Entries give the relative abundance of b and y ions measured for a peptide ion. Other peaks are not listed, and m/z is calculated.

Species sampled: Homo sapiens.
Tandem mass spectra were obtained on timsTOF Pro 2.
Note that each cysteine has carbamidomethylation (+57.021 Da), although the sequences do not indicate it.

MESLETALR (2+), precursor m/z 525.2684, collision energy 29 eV
261.090 18 b2
288.203 26 y2
460.288 46 y4
589.330 57 y5
702.414 36 y6
789.446 100 y7
918.489 44 y8

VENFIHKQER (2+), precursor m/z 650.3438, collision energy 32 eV
343.161 50 b3
560.315 100 y4
603.314 28 b5
697.374 35 y5
740.373 38 b6
957.526 26 y7
1071.569 7 y8

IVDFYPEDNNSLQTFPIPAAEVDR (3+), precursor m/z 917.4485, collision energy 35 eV
484.264 74 y9^2
557.798 48 y10^2
638.318 39 b5
672.351 41 y12^2
757.384 55 y7
864.414 50 b7
870.468 50 y8
967.521 100 y9
979.441 35 b8
1057.013 11 y19^2
1114.589 39 y10
1138.545 87 y20^2
1215.637 37 y11
1407.643 20 b12

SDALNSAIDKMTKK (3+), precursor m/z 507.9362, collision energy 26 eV
203.066 29 b2
274.103 13 b3
318.199 30 y5^2
376.255 12 y3
387.187 13 b4
501.230 16 b5
508.256 10 b10^2
511.289 25 y9^2
568.311 48 y10^2
624.853 100 y11^2
635.391 16 y5
660.371 49 y12^2
717.885 32 y13^2
750.418 19 y6
863.502 19 y7
934.539 16 y8
1021.571 17 y9
1135.614 5 y10
1146.546 8 b11

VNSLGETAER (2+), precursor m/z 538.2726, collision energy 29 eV
214.119 3 b2
301.151 8 b3
304.162 3 y2
375.199 5 y3
414.235 5 b4
471.256 4 b5
476.246 13 y4
600.299 1 b6
605.289 8 y5
662.310 100 y6
775.394 27 y7
862.427 55 y8
901.426 1 b9
976.469 12 y9

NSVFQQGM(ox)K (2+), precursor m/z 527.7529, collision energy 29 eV
301.151 14 b3
351.170 23 y3
448.219 22 b4
479.228 17 y4
576.278 9 b5
607.287 20 y5
704.336 8 b6
754.355 100 y6
761.358 6 b7
853.424 25 y7
940.456 9 y8

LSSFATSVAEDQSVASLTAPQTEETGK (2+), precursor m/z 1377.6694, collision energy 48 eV
506.261 100 b5
793.409 87 b8
864.446 92 b9
889.426 78 y8
960.463 47 y9
1061.511 17 y10
1108.516 45 b11
1261.627 40 y12
1422.675 62 b14
1493.712 72 b15
1646.823 83 y16

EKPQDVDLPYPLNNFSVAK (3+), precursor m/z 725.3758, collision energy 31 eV
495.274 85 y9^2
511.761 44 b9^2
593.293 61 b10^2
625.332 98 y11^2
697.352 36 b6
779.405 55 y7
812.378 63 b7
925.463 33 b8
989.541 28 y9
1185.579 100 b10
1249.658 28 y11